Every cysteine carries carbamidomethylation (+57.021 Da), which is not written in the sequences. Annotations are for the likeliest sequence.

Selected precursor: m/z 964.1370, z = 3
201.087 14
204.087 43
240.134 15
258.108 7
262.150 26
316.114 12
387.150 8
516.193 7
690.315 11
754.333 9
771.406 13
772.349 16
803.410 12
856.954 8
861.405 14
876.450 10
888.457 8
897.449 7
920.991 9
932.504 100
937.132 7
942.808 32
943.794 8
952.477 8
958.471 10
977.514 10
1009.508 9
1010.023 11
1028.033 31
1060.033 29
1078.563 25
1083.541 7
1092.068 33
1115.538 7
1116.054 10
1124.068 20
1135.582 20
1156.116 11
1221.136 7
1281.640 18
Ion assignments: 262.150: y2, 861.405: y8, 690.315: y12 2+, 803.410: y14 2+, 888.457: y16 2+, 952.477: y17 2+, 1009.508: y18 2+, 1060.033: y19 2+, 1124.068: y20 2+, 897.449: y24 3+, 201.087: b2, 258.108: b3, 387.150: b4, 516.193: b5, 772.349: b7, 771.406: y14-CH4SO 2+, 977.514: y18-CH4SO 2+, 1028.033: y19-CH4SO 2+, 1092.068: y20-CH4SO 2+, 1115.538: y20-NH3 2+, 754.333: b7-H2O, 1083.541: b20-H2O 2+, 942.808: prec-CH4SO 3+, 958.471: prec-NH3 3+, 316.114: internal EGE
Top hit: AEGEEKQTNQAVLISM(+15.99)QRPGSQTESR [almost certain, 99%]
Modifications: oxidation on M16
Formula: C116H196N38O46S
Calculated mass: 2889.3887 Da
Matched intensity: 54%
Backbone bonds with an ion: 13 of 25
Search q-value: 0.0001
Species: Dreissena polymorpha
Neutral mass: 2889.389 Da
Stretches of unproven order: A1-E2, A11-V12, S15-R18, P19-E24, S25-R26

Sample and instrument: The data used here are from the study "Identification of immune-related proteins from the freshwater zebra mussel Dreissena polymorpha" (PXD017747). This one is from Dreissena polymorpha. Peptides were produced with trypsin as the protease. Acquired on Q Exactive HF.